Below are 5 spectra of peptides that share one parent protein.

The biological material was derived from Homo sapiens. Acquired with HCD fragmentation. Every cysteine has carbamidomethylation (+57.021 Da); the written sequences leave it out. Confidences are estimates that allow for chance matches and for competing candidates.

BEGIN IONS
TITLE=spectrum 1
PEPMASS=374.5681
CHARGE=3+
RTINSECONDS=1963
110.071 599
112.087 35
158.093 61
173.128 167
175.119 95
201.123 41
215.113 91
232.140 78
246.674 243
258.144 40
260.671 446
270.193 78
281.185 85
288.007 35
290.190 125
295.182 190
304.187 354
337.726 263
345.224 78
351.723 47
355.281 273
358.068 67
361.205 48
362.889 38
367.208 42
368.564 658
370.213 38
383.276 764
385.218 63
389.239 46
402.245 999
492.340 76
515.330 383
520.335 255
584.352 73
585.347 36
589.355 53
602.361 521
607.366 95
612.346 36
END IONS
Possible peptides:
1) RLLHSLGLGR (99%)
Peak identities: 110.07 = imm. H; 112.09 = imm. R-NH3; 158.09 = y1-NH3; 173.13 = int SL-CO; 175.12 = y1; 201.12 = int SL; 215.11 = y2-NH3; 232.14 = y2; 258.14 = int SLG; 260.67 = b4++; 270.19 = b2; 295.18 = b5-H2O++; 304.19 = b5++; 345.22 = y3; 351.72 = b6-H2O++; 355.28 = a3; 361.21 = y7-H2O++; 368.56 = prec-H2O+++; 370.21 = y7++; 383.28 = b3; 385.22 = y4-NH3; 389.24 = b7++; 402.25 = y4; 492.34 = a4; 515.33 = y5; 520.34 = b4; 584.35 = y6-H2O; 589.36 = b5-H2O; 602.36 = y6; 607.37 = b5

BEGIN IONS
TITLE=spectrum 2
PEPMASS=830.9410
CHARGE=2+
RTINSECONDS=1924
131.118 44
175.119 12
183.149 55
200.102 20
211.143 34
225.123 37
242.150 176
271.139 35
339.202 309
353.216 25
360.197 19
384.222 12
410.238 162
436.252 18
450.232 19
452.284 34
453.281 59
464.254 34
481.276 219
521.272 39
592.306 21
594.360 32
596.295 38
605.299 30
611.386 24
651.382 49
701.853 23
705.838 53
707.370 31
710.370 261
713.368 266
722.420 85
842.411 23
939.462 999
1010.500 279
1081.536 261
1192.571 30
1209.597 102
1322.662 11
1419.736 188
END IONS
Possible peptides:
1) LQPLQAAPEPGAQGQR (99%)
Peak identities: 175.12 = y1; 183.15 = int PL-CO; 200.10 = int QA; 211.14 = int PL; 225.12 = b2-NH3; 242.15 = b2; 271.14 = int QAA; 339.20 = b3; 360.20 = y3; 384.22 = int LQAA; 410.24 = int PLQA; 452.28 = b4; 481.28 = int PLQAA; 596.30 = y12-H2O++; 605.30 = y12++; 651.38 = b6; 701.85 = y14-NH3++; 710.37 = y14++; 713.37 = y7; 722.42 = b7; 842.41 = y8; 939.46 = y9; 1010.50 = y10; 1081.54 = y11; 1192.57 = y12-NH3; 1209.60 = y12; 1419.74 = y14

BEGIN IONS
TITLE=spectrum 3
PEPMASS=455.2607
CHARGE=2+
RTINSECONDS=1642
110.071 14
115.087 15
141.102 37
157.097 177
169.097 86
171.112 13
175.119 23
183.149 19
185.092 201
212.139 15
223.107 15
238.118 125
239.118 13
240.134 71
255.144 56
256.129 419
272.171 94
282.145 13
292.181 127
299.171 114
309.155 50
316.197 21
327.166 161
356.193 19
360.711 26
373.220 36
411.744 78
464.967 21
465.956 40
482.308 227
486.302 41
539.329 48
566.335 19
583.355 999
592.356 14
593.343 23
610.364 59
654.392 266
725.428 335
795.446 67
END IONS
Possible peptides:
1) SPAAPLTPR (99%)
Peak identities: 141.10 = int PA-CO; 157.10 = a2; 169.10 = int PA; 175.12 = y1; 185.09 = b2; 238.12 = b3-H2O; 240.13 = int PAA; 255.14 = y2-NH3; 256.13 = b3; 272.17 = y2; 292.18 = y5++; 299.17 = a4; 309.16 = b4-H2O; 327.17 = b4; 356.19 = y3-NH3; 373.22 = y3; 411.74 = y8++; 486.30 = y4; 583.36 = y5; 654.39 = y6; 725.43 = y7

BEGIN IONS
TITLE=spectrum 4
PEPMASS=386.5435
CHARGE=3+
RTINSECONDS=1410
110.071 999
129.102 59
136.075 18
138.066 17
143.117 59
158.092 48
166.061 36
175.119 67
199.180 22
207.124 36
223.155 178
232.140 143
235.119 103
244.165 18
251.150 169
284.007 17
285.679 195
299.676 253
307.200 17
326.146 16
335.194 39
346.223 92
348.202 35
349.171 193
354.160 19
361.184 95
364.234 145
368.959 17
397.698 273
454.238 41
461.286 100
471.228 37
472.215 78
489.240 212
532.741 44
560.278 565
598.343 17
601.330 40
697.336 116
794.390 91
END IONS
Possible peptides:
1) HLLPHAQEGR (99%)
Peak identities: 110.07 = imm. H; 158.09 = y1-NH3; 175.12 = y1; 207.12 = int PH-CO; 223.16 = a2; 232.14 = y2; 235.12 = int PH; 251.15 = b2; 299.68 = b5++; 335.19 = b6++; 346.22 = b3-H2O; 348.20 = int LPH; 349.17 = y6++; 361.18 = y3; 364.23 = b3; 397.70 = y7++; 454.24 = y8++; 461.29 = b4; 471.23 = y4-H2O; 472.22 = y4-NH3; 489.24 = y4; 560.28 = y5; 598.34 = b5; 697.34 = y6; 794.39 = y7

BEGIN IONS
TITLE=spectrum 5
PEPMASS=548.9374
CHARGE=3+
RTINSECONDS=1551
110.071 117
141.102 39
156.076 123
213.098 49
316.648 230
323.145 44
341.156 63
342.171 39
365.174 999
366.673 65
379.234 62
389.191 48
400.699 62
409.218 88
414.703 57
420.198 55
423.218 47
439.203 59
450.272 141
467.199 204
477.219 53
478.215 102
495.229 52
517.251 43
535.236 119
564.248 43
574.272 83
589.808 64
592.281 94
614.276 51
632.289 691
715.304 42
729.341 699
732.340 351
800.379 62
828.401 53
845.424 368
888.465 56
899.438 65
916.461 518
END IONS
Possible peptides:
1) NSQHPPALAPPGHQGH (99%)
Peak identities: 110.07 = imm. H; 156.08 = y1; 213.10 = y2; 316.65 = y6++; 323.15 = y3-H2O; 341.16 = y3; 365.17 = y7++; 366.67 = b7++; 379.23 = int PPAL; 389.19 = int PPGH; 414.70 = b8-NH3++; 420.20 = int PGHQ; 423.22 = b8++; 439.20 = a4; 450.27 = int PPALA; 467.20 = b4; 477.22 = int PGHQG; 478.22 = y4; 517.25 = int PPGHQ; 535.24 = y5; 564.25 = b5; 574.27 = int PPGHQG; 589.81 = y12++; 632.29 = y6; 729.34 = y7; 732.34 = b7; 800.38 = y8; 828.40 = b8-NH3; 845.42 = b8; 888.47 = a9; 899.44 = b9-NH3; 916.46 = b9

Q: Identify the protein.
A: Zinc transporter ZIP5 (SLC39A5, Q6ZMH5).

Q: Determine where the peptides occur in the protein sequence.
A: RLLHSLGLGR (60-69), SPAAPLTPR (171-179), HLLPHAQEGR (264-273), LQPLQAAPEPGAQGQR (340-355), NSQHPPALAPPGHQGH (358-373).

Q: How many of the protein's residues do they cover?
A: 61 out of 540 residues (11%).